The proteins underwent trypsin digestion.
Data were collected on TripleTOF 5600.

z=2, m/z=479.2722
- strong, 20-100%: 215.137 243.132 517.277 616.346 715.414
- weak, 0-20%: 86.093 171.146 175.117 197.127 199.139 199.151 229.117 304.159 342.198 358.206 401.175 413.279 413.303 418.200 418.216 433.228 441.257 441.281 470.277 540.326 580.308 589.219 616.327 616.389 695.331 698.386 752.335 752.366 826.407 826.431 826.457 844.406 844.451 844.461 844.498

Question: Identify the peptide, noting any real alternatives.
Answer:
1. LEVVVNER (secure, 99%)

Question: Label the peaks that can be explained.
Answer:
  715.414 y(6)
  243.132 b(2)
  616.346 y(5)
  517.277 y(4)
  215.137 a(2)
  342.198 b(3)
  86.093 imm(L/I)
  418.200 y(3)
  401.175 y(3)-NH3
  358.206 y(6)++
  175.117 y(1)
  304.159 y(2)
  540.326 b(5)
  698.386 y(6)-NH3
  844.451 y(7)
  826.431 y(7)-H2O
  229.117 internal EV

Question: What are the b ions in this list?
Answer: b2, b3 and b5.

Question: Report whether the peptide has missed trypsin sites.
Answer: None were missed.